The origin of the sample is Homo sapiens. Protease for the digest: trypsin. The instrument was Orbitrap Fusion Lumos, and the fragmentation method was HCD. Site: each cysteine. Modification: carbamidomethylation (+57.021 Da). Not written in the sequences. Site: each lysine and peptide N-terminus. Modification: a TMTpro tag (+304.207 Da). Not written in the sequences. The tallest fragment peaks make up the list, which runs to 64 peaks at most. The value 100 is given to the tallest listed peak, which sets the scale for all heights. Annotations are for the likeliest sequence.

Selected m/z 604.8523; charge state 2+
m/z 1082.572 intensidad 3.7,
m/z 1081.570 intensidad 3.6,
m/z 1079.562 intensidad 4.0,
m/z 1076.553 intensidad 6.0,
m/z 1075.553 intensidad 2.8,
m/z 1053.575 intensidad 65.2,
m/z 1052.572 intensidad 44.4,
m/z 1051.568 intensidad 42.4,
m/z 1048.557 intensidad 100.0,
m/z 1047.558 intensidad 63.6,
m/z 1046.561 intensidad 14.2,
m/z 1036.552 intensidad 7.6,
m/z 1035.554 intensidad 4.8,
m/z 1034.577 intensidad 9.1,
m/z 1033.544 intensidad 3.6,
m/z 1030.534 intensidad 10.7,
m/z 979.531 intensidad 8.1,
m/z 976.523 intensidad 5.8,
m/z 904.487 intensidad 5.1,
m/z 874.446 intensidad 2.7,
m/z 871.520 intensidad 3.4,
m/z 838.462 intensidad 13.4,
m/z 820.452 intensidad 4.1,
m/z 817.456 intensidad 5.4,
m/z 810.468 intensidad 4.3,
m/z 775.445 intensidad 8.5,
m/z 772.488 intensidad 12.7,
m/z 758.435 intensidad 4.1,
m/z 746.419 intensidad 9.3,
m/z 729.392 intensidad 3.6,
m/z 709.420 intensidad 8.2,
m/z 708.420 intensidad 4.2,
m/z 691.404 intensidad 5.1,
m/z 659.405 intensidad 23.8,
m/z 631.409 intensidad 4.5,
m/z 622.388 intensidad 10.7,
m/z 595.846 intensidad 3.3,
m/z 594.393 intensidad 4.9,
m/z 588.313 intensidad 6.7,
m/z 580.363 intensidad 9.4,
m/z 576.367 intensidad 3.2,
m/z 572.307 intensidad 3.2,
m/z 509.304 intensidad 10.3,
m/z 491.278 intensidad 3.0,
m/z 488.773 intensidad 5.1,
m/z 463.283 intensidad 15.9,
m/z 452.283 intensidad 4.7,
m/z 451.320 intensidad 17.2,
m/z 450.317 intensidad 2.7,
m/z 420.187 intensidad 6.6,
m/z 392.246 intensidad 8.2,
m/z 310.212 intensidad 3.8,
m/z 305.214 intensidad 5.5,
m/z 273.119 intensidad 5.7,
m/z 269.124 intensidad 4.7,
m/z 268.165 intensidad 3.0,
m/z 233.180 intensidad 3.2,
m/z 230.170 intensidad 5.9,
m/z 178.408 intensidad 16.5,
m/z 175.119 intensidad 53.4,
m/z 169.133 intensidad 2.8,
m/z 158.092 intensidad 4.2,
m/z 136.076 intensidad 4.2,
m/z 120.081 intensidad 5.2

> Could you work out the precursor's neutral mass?
1207.690 Da, obtained as 2 × (m/z − 1.00728).

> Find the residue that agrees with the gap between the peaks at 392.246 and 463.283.
The separation is 71.037, consistent with alanine (A) at residue mass 71.037.

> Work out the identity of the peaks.
175.119: y(1) +R | 746.419: y(6) | 817.456: y(7) +A | 392.246: b(1) +S | 463.283: b(2) +A | 659.405: b(4) +PV | 772.488: b(5) +I | 1034.577: b(7) +FD | 158.092: y(1)-NH3 | 273.119: y(2)-NH3 | 420.187: y(3)-NH3 | 729.392: y(6)-NH3 | 631.409: a(4) | 595.846: prec-H2O 2+ | 268.165: internal APV | 310.212: internal PVI | 572.307: internal PVIFD | 120.081: F immonium | 305.214: intact tag

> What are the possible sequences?
1) SAPVIFDR - 0.99